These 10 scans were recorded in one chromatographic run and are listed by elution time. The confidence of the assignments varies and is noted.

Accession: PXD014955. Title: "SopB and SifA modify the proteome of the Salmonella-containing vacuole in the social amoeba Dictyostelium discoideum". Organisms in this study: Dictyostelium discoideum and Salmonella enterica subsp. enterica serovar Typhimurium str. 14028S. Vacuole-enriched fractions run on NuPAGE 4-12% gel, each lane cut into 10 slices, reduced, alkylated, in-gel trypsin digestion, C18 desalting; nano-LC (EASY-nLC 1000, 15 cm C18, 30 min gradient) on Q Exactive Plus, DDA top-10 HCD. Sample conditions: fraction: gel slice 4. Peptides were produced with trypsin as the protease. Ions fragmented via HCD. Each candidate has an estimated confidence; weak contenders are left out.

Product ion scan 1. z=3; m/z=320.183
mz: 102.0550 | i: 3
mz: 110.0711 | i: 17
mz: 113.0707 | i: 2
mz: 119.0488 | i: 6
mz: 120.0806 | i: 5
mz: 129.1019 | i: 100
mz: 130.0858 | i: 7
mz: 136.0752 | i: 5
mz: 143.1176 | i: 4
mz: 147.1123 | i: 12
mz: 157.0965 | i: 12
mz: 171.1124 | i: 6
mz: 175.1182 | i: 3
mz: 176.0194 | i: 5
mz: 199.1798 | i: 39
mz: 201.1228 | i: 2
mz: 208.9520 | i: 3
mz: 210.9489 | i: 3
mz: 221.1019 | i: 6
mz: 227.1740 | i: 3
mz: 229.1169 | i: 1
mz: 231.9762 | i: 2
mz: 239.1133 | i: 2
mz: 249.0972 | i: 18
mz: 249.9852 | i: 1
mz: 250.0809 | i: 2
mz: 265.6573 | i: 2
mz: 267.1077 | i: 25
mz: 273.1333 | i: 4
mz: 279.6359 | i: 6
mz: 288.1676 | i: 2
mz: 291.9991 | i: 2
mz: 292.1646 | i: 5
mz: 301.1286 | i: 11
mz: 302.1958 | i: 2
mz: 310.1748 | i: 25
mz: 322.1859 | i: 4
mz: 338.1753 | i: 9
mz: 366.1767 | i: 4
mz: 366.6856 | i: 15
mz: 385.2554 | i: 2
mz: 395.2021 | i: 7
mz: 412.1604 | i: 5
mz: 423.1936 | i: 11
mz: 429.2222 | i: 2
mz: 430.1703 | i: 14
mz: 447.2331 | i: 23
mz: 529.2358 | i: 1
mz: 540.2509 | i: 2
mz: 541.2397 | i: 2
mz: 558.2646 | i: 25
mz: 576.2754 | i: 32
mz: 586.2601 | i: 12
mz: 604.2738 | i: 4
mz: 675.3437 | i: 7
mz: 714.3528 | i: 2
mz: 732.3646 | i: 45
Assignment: IIGVEHYK
ID confidence: 0.99
Runners-up: none found
Bonds covered: 6 of 7 | Observed mass: 957.527 Da
Peaks accounted for: 102.06 -> immonium E | 110.07 -> immonium H | 129.10 -> y1-H2O | 130.09 -> y1-NH3 | 136.08 -> immonium Y | 143.12 -> internal IG-CO | 147.11 -> y1 | 157.10 -> internal GV | 171.11 -> internal IG | 199.18 -> a2 | 201.12 -> internal VE-CO | 227.17 -> b2 | 229.12 -> internal VE | 239.11 -> internal EH-CO | 249.10 -> internal EH-H2O | 267.11 -> internal EH | 273.13 -> internal HY-CO | 279.64 -> y4-H2O^2 | 292.16 -> y2-H2O | 301.13 -> internal HY | 310.17 -> y2 | 338.18 -> y5^2 | 366.18 -> internal VEH | 366.69 -> y6^2 | 412.16 -> internal EHY-H2O | 423.19 -> internal GVEH | 429.22 -> y3-H2O | 430.17 -> internal EHY | 447.23 -> y3 | 529.24 -> internal VEHY | 558.26 -> y4-H2O | 576.28 -> y4 | 675.34 -> y5 | 714.35 -> y6-H2O | 732.36 -> y6

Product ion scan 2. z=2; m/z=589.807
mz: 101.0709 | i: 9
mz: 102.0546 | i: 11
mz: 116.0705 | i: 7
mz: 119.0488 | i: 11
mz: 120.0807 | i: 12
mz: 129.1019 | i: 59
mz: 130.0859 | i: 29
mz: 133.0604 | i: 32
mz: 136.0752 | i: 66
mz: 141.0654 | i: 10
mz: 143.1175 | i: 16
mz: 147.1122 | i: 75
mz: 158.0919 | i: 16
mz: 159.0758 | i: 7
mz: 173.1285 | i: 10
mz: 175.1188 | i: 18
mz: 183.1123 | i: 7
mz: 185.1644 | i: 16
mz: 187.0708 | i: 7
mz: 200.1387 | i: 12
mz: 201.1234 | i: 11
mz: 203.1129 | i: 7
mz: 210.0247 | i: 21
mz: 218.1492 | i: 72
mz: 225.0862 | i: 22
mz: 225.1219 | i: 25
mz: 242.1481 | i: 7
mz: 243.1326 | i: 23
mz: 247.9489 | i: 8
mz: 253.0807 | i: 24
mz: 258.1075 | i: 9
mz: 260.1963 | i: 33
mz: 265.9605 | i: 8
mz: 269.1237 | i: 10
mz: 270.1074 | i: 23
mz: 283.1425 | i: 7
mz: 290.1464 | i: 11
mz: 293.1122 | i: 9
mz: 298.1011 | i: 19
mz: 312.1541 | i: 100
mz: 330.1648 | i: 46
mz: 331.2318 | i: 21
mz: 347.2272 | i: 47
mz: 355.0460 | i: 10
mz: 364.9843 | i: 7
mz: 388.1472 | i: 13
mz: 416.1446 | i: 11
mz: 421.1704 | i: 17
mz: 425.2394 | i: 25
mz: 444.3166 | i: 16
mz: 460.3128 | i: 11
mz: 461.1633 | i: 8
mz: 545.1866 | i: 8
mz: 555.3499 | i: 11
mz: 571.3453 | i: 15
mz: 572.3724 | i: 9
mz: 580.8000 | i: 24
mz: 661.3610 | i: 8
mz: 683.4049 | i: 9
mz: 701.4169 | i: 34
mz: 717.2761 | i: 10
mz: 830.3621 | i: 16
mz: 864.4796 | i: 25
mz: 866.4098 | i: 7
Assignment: no reliable match
Observed mass: 1177.599 Da

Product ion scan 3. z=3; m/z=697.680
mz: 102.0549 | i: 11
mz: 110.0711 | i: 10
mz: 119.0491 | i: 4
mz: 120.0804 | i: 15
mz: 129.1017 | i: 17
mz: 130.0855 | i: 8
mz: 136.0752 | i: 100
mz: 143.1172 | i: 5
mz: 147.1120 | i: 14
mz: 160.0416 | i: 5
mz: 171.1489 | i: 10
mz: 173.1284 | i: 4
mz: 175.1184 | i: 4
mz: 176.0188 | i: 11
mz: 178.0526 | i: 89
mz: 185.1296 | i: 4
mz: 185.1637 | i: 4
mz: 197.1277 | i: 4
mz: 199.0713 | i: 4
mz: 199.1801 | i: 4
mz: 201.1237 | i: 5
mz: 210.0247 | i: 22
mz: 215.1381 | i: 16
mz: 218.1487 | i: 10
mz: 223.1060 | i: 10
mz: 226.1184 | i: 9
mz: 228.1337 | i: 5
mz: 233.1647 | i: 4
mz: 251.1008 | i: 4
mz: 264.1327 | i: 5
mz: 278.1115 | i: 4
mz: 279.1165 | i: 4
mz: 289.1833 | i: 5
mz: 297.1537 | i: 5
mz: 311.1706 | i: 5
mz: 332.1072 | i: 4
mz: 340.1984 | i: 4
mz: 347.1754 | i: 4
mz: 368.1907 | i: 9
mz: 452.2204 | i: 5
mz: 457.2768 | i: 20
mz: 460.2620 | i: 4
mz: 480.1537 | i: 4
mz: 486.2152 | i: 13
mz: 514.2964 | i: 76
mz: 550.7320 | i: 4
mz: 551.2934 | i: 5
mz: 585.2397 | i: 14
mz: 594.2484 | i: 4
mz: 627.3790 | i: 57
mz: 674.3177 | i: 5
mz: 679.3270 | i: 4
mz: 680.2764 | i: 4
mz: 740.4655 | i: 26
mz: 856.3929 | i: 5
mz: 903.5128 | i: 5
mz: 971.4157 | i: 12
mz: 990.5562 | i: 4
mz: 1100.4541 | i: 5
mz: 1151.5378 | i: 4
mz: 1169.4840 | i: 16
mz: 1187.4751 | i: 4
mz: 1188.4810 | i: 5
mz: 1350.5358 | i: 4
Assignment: NSLHVSM[Oxidation]ADESYLIGPAAAK via the M+1 peak
ID confidence: 0.99
Runners-up: none found
Bonds covered: 13 of 19 | Observed mass: 2090.018 Da (M+1 peak)
Peaks accounted for: 102.05 -> immonium E | 110.07 -> immonium H | 129.10 -> y1-H2O | 130.09 -> y1-NH3 | 136.08 -> immonium Y | 147.11 -> y1 | 201.12 -> y2-NH3 | 218.15 -> y2 | 223.11 -> internal SY-CO | 226.12 -> internal GPA | 251.10 -> internal SY | 289.18 -> y3 | 297.15 -> b3-H2O | 311.17 -> internal PAAA | 332.11 -> internal DES | 452.22 -> b4 | 457.28 -> y5 | 486.22 -> b9^2 | 514.30 -> y6 | 550.73 -> b10^2 | 551.29 -> b5 | 585.24 -> b11-H2O^2 | 594.25 -> b11^2 | 627.38 -> y7 | 740.47 -> y8 | 856.39 -> b8 | 903.51 -> y9 | 971.42 -> b9 | 990.56 -> y10 | 1100.45 -> b10 | 1169.48 -> b11-H2O | 1187.48 -> b11 | 1188.48 -> b11 13C | 1350.54 -> b12

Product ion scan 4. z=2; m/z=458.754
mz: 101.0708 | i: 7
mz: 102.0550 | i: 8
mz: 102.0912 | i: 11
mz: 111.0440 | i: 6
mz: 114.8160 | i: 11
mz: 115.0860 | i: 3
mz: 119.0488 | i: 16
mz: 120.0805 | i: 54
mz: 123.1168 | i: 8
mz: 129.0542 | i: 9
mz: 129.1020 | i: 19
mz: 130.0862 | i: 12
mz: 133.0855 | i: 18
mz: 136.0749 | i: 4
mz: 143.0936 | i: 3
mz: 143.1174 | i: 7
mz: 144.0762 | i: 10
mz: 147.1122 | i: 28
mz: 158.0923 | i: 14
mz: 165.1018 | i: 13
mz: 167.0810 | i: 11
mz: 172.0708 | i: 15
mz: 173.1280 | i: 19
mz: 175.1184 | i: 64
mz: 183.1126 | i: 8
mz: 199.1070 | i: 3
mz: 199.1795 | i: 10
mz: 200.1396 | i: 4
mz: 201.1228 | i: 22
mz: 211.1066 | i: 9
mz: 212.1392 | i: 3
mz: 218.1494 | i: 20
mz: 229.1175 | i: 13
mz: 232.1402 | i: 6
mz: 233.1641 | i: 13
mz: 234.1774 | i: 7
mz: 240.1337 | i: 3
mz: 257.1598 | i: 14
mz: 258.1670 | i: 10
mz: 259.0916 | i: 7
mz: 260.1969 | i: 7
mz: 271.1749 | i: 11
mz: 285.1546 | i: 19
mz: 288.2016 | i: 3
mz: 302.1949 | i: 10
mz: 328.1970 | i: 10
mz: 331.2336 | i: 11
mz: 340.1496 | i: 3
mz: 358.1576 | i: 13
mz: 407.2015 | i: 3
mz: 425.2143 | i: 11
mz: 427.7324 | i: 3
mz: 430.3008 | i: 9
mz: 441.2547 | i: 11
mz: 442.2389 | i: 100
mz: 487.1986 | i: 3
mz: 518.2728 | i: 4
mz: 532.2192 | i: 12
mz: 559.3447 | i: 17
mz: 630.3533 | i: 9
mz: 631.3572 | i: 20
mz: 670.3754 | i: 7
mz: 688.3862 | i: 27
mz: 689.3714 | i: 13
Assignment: [Formyl]-TVEEVLAK
ID confidence: 0.80
Runners-up: T[Formyl]VEEVLAK [0.05]
Observed mass: 915.493 Da
Peaks accounted for for the leading candidate: 102.06 -> a1 | 129.10 -> y1-H2O | 130.09 -> y1-NH3 | 147.11 -> y1 | 200.14 -> y2-H2O | 201.12 -> a2 | 211.11 -> b2-H2O | 218.15 -> y2 | 229.12 -> b2 | 331.23 -> y3 | 340.15 -> b3-H2O | 358.16 -> b3 | 430.30 -> y4 | 487.20 -> b4 | 559.34 -> y5 | 670.38 -> y6-H2O | 688.39 -> y6

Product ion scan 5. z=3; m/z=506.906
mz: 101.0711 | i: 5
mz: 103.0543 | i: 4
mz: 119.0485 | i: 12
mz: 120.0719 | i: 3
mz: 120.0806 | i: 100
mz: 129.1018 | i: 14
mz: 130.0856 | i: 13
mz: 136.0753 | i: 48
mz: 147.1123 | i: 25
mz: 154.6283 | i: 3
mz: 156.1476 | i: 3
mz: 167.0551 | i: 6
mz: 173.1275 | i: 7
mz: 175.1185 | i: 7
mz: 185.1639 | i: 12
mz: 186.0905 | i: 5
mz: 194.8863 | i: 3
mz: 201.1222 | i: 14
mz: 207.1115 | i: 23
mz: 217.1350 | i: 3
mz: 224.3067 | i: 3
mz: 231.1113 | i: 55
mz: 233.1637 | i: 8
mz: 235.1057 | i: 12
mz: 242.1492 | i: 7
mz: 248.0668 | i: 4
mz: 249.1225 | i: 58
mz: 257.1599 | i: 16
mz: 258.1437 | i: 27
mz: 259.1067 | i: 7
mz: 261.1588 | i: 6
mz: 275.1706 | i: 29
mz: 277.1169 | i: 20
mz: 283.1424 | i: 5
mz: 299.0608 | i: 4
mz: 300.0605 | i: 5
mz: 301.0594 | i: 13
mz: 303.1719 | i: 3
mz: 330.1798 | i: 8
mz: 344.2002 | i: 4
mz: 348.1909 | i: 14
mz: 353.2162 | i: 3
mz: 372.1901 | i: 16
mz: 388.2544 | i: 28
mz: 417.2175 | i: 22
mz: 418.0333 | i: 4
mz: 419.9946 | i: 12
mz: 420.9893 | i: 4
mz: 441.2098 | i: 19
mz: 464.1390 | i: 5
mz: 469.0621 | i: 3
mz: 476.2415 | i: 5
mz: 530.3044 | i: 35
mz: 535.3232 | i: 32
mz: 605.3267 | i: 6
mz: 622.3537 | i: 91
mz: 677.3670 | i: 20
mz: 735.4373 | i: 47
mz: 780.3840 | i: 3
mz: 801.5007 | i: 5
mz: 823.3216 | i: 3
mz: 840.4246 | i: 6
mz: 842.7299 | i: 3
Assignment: SC[Carbamidomethyl]DTLTYFLNQR via the M+1 peak
ID confidence: 0.95
Runners-up: none found
Bonds covered: 8 of 11 | Observed mass: 1517.696 Da (M+1 peak)
Peaks accounted for: 101.07 -> immonium Q | 120.08 -> immonium F | 136.08 -> immonium Y | 175.12 -> y1 | 248.07 -> b2 | 303.17 -> y2 | 417.22 -> y3 | 464.14 -> b4 | 530.30 -> y4 | 677.37 -> y5 | 823.32 -> b7-H2O | 840.42 -> y6

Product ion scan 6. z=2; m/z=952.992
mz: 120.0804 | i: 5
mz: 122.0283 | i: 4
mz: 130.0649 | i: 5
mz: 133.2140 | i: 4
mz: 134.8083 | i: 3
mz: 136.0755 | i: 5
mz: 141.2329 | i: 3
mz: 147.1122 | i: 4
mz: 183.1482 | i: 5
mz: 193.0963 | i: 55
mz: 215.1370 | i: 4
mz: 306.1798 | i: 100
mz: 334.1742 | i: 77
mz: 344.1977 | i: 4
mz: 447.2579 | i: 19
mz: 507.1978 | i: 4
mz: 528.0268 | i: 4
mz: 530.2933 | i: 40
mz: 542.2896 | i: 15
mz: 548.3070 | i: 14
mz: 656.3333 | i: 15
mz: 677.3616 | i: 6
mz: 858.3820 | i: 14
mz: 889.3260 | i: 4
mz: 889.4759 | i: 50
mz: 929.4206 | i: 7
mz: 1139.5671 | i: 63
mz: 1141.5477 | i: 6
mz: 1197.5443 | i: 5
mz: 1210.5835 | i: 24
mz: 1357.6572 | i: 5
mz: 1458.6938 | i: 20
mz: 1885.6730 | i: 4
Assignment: [Carbamidomethyl]-YLITFAPIASDNPNSPK
ID confidence: 0.70
Runners-up: none found
Observed mass: 1903.969 Da
Peaks accounted for: 120.08 -> immonium F | 136.08 -> immonium Y | 147.11 -> y1 | 193.10 -> a1 | 215.14 -> internal IT | 306.18 -> a2 | 334.17 -> b2 | 447.26 -> b3 | 530.29 -> b4-H2O | 542.29 -> y5 | 548.31 -> b4 | 656.33 -> y6 | 677.36 -> b5-H2O | 858.38 -> y8 | 929.42 -> y9 | 1139.57 -> y11 | 1210.58 -> y12 | 1357.66 -> y13 | 1458.69 -> y14

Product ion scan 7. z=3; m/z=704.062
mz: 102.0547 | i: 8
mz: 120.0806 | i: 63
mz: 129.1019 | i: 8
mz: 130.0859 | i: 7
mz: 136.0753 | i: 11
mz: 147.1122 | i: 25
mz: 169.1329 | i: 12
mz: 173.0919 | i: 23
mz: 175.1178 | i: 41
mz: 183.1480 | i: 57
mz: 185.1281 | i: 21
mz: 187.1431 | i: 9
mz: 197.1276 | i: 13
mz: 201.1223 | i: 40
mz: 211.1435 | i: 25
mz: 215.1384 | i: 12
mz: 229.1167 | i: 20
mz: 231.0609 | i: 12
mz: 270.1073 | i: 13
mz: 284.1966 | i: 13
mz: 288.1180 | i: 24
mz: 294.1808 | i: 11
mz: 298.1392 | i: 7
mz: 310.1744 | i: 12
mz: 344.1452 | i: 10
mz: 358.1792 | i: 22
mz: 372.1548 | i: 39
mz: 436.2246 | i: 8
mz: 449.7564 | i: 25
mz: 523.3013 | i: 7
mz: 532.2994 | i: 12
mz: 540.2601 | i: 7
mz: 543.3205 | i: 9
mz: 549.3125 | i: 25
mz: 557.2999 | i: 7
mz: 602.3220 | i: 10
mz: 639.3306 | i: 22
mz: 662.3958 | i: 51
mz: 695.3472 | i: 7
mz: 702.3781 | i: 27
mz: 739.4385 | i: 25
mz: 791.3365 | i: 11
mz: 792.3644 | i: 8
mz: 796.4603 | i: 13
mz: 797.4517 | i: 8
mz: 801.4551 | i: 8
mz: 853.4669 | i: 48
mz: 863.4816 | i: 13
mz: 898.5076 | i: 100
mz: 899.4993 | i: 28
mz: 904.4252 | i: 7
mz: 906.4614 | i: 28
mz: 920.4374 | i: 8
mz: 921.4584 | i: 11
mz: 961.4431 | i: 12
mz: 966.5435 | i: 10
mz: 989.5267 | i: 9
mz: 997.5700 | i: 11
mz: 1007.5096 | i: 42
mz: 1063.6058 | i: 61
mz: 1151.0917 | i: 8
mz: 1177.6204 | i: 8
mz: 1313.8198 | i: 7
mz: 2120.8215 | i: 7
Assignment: ALVLNTGSPLM[Oxidation]VPVGQATLGR
ID confidence: 0.90
Runners-up: none found
Bonds covered: 9 of 20 | Observed mass: 2109.164 Da
Peaks accounted for: 175.12 -> y1 | 185.13 -> b2 | 284.20 -> b3 | 358.18 -> internal PLM[Oxidation] | 449.76 -> y9^2 | 702.38 -> y7 | 801.46 -> y8 | 853.47 -> b9 | 898.51 -> y9 | 966.54 -> b10 | 997.57 -> y10

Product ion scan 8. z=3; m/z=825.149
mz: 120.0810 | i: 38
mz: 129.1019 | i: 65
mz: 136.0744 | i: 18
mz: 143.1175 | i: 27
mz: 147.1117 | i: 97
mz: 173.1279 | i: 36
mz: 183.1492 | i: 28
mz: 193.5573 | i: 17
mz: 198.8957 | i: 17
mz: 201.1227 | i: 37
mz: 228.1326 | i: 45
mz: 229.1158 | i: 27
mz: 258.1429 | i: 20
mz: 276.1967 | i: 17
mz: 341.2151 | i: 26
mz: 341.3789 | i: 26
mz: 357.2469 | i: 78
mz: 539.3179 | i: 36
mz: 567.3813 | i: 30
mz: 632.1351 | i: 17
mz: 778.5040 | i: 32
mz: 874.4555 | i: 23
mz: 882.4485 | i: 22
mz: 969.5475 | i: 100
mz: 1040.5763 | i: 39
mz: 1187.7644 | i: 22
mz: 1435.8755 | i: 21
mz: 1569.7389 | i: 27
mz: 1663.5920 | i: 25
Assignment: LNLIKPVPSDIEIASSVEPLPIK via the M+1 peak
ID confidence: 0.90
Runners-up: none found
Bonds covered: 7 of 22 | Observed mass: 2472.425 Da (M+1 peak)
Peaks accounted for: 129.10 -> y1-H2O | 147.11 -> y1 | 201.12 -> internal DI-CO | 228.13 -> b2 | 229.12 -> internal DI | 341.22 -> b3 | 357.25 -> y3 | 539.32 -> b10^2 | 567.38 -> y5 | 969.55 -> y9

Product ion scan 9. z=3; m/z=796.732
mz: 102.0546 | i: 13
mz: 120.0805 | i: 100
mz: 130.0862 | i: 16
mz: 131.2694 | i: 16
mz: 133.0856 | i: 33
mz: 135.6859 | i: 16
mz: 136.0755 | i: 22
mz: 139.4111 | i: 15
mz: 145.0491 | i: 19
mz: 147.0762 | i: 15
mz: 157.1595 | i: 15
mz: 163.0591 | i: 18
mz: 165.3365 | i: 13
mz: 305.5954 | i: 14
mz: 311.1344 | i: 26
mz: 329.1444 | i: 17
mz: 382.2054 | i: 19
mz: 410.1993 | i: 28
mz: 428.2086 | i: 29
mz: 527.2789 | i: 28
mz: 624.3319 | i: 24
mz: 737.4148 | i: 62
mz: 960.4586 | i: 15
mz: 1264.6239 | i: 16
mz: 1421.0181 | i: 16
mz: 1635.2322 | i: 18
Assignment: EAGAVVPTSFEDFSNVIAATYAK via the M+1 peak
ID confidence: 0.60
Runners-up: none found
Observed mass: 2387.174 Da (M+1 peak)
Peaks accounted for: 102.05 -> a1 | 120.08 -> immonium F | 130.09 -> y1-NH3 | 136.08 -> immonium Y | 311.13 -> b4-H2O | 329.14 -> b4 | 410.20 -> b5-H2O | 428.21 -> b5 | 527.28 -> b6 | 624.33 -> b7 | 737.41 -> y7

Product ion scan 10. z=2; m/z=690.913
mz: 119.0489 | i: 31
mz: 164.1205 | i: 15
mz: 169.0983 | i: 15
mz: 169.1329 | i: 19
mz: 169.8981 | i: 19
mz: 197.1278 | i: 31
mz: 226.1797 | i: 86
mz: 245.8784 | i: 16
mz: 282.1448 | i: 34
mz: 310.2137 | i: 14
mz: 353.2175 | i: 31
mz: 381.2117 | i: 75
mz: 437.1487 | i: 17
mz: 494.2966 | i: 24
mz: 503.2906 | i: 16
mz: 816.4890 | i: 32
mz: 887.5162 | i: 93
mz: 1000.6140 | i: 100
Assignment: [Formyl]-GVPVIASILNITR
ID confidence: 0.40
Runners-up: none found
Observed mass: 1379.811 Da
Peaks accounted for: 169.13 -> internal VP-CO | 197.13 -> internal VP | 282.14 -> b3 | 310.21 -> internal PVI | 353.22 -> a4 | 381.21 -> b4 | 494.30 -> b5 | 503.29 -> y4 | 816.49 -> y7 | 887.52 -> y8 | 1000.61 -> y9